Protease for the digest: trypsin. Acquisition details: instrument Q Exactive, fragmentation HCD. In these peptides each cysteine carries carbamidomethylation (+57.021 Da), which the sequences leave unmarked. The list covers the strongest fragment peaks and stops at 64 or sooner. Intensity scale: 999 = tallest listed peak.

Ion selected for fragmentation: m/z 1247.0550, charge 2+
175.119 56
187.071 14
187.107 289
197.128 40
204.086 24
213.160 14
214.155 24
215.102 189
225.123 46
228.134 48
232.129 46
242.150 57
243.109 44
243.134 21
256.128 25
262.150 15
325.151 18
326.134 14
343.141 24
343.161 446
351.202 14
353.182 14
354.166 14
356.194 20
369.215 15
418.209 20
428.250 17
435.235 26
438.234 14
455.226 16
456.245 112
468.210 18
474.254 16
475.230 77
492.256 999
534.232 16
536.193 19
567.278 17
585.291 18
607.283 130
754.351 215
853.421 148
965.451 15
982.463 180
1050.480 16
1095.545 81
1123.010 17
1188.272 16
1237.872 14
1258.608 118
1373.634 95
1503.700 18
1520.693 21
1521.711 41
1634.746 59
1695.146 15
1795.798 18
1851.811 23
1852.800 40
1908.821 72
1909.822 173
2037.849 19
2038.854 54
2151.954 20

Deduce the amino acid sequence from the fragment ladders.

From precursor m/z 1247.0550 and charge 2+, the neutral mass comes to 2492.095 Da.

The y series is read from the C-terminus and starts from water plus a proton (19.018):
y1 175.119: +156.101 = R
y3 435.235: +260.116 = possibly L/I + M(+15.99), or P + Y
y4 492.256: +57.021 = G
y5 607.283: +115.027 = D
y6 754.351: +147.068 = F
y7 853.421: +99.070 = V
y8 982.463: +129.042 = E
y9 1095.545: +113.082 = L/I
y10 1258.608: +163.063 = Y
y11 1373.634: +115.026 = D
y12 1520.693: +147.059 = F
y13 1634.746: +114.053 = N
y15 1851.811: +217.065 = possibly C(+57.02) + G
y16 1908.821: +57.010 = G
y17 2037.849: +129.028 = E
Step from the final y ion to the whole peptide (MH+): 455.25 = a stretch that the mass alone does not identify

b-ion ladder, read starting at the N-terminus, from a single proton (1.007):
b2 215.102: +214.095 = possibly D + V
b3 343.161: +128.059 = Q
b4 456.245: +113.084 = L/I
b5 585.291: +129.046 = E

Combined: (214.095 Da)QLEG(217.065 Da)NFDYLEVFDG(260.116 Da)R. These steps give only the mass of each gap. Each L may be isoleucine.

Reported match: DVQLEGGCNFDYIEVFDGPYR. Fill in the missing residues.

The gap of 214.095 is DV, calculated 214.095.
The gap of 217.065 is GC[Carbamidomethyl], calculated 217.052.
The gap of 260.116 is PY, calculated 260.116.
Whole peptide: calculated 2492.095 Da, measured 2492.095.

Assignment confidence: very high
Fragment assignments: 175.119 (y1), 187.071 (EG internal), 187.107 (a2), 214.155 (QL-CO internal), 215.102 (b2), 225.123 (LE-H2O internal), 228.134 (VQ internal), 242.150 (QL internal), 243.134 (LE internal), 325.151 (b3-H2O), 326.134 (b3-NH3), 343.161 (b3), 418.209 (y3-NH3), 428.250 (a4), 435.235 (y3), 438.234 (b4-H2O), 456.245 (b4), 475.230 (y4-NH3), 492.256 (y4), 567.278 (b5-H2O), 585.291 (b5), 607.283 (y5), 754.351 (y6), 853.421 (y7), 982.463 (y8), 1095.545 (y9), 1258.608 (y10), 1373.634 (y11), 1520.693 (y12), 1634.746 (y13), 1851.811 (y15), 1852.800 (y15 iso1), 1908.821 (y16), 2037.849 (y17)